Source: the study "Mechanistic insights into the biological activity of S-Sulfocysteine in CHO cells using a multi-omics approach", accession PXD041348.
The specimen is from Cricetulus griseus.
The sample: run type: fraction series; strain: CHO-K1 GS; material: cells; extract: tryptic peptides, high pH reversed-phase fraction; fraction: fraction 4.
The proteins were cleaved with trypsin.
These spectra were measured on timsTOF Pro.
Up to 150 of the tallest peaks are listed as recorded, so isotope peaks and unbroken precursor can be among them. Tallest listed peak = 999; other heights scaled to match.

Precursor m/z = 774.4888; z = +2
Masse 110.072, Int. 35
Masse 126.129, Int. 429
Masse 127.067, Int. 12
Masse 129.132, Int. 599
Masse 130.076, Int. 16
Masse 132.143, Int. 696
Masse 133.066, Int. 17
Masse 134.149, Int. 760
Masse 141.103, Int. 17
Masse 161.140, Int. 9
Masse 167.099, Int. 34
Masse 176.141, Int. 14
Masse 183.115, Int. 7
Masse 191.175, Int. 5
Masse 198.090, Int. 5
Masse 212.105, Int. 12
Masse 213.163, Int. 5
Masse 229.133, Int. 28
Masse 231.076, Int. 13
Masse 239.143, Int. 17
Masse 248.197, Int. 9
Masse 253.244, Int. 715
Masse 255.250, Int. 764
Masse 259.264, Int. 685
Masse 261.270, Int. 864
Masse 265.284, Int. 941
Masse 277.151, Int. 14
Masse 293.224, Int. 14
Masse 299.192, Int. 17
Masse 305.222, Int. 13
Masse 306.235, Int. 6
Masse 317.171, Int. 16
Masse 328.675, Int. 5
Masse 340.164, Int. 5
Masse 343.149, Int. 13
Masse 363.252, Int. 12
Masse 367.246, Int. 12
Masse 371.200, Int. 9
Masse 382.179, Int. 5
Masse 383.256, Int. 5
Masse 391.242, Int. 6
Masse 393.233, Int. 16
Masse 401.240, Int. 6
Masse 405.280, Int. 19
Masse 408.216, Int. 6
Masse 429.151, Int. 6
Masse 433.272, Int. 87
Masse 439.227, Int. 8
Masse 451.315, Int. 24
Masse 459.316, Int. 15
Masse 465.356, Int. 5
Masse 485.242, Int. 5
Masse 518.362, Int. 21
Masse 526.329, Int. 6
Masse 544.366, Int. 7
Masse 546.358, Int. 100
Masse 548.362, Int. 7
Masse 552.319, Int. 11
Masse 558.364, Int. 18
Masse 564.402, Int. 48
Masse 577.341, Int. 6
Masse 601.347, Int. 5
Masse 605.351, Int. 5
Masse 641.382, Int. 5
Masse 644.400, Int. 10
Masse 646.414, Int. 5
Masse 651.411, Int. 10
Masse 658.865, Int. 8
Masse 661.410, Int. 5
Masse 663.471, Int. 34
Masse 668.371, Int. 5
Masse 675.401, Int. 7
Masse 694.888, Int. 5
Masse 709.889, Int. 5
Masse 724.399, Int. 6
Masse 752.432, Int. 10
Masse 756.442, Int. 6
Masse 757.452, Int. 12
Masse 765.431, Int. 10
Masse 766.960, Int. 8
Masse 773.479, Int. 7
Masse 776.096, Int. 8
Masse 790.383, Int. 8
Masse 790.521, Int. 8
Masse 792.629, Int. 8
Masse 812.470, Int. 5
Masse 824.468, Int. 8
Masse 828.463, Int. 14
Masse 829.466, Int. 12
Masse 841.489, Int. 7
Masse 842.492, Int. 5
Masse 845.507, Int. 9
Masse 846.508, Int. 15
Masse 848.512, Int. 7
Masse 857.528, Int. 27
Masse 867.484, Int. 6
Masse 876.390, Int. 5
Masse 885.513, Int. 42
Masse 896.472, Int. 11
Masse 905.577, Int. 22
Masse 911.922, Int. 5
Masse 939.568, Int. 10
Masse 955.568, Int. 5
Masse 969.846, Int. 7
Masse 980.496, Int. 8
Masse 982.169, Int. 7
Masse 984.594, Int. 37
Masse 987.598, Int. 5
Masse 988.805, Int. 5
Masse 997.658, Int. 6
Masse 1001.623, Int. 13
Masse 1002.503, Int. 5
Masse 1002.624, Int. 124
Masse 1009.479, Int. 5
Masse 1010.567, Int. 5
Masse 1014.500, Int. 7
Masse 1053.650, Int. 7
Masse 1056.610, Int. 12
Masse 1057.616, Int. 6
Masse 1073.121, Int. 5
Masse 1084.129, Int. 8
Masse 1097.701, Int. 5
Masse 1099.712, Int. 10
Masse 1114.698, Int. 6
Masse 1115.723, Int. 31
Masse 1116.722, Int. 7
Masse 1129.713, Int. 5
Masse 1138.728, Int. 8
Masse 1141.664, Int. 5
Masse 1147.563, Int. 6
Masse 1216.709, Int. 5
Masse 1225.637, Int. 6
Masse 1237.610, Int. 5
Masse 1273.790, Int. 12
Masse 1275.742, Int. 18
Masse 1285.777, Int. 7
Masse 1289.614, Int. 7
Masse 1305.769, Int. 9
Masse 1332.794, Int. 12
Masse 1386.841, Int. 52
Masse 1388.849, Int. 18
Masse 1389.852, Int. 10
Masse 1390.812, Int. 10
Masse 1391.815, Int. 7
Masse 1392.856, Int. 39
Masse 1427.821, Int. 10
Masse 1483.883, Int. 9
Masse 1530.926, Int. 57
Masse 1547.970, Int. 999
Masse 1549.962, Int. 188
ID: [+304.2071]-QLPNQVLK[+304.2071] (highly likely)
Modified residues: a TMTpro tag on the N-terminus and a TMTpro tag on K8
Calculated mass: 1546.9692 Da
Error: -4.0 ppm
Share of listed intensity explained: 43%
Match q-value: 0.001
Measured neutral mass: 1546.963 Da
Cleavage: one end was not made by the enzyme
Annotated peaks:
126.129  reporter ion
129.132  reporter ion
132.143  reporter ion
134.149  reporter ion
405.280  a(1)
433.272  b(1)
451.315  y(1)
518.362  a(2)
546.358  b(2)
558.364  y(7)++
564.402  y(2)
663.471  y(3)
757.452  b(4)
867.484  b(5)-H2O
885.513  b(5)
905.577  y(5)
984.594  b(6)
1002.624  y(6)
1115.723  y(7)
1116.722  y(7) iso1
1547.970  p